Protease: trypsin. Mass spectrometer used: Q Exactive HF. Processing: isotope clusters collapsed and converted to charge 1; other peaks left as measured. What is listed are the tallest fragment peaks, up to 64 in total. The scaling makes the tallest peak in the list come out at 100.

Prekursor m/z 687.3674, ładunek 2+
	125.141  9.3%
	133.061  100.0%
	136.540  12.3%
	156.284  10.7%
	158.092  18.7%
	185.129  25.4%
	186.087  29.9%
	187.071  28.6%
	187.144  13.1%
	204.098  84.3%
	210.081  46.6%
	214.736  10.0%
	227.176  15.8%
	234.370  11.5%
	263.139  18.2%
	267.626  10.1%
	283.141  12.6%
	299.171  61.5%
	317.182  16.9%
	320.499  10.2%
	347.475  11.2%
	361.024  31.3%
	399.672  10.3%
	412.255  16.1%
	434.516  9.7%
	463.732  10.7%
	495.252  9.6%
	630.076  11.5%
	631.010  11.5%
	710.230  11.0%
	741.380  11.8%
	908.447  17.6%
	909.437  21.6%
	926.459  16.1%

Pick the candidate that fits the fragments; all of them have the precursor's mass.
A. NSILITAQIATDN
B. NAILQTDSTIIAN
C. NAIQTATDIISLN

Candidate B.

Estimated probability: 99%
Peak assignments: y1 at 133.061; y2 at 204.098; b3 at 299.171; b2 at 186.087; y2-NH3 at 187.071; int(AI) at 185.129; a2 at 158.092; y3 at 317.182; b9-H2O at 926.459; b4 at 412.255; int(IL) at 227.176